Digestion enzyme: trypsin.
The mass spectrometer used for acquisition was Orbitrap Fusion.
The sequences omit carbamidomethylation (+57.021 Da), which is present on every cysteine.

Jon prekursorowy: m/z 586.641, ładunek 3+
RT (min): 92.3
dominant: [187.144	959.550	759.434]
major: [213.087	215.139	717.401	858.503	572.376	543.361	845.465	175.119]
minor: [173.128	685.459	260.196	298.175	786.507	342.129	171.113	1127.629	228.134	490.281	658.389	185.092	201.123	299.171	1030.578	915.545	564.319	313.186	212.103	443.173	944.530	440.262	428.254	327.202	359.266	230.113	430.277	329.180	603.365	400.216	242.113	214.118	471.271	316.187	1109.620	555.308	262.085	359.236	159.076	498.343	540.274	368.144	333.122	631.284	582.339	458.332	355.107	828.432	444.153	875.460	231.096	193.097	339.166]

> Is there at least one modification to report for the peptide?
No, nothing to report.

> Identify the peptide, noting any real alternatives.
1. AVQTCAPDETLNVVLK (prob. 99%)

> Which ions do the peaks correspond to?
260.196 is y2, 359.266 is y3, 458.332 is y4, 572.376 is y5, 685.459 is y6, 786.507 is y7, 915.545 is y8, 1030.578 is y9, 1127.629 is y10, 564.319 is y10^2, 171.113 is b2, 299.171 is b3, 400.216 is b4, 631.284 is b6, 1109.620 is y10-18, 555.308 is y10-18^2, 313.186 is internal NVV, 327.202 is internal LNV, 329.180 is internal VQT, 333.122 is internal TCA, 342.129 is internal PDE, 444.153 is internal CAPD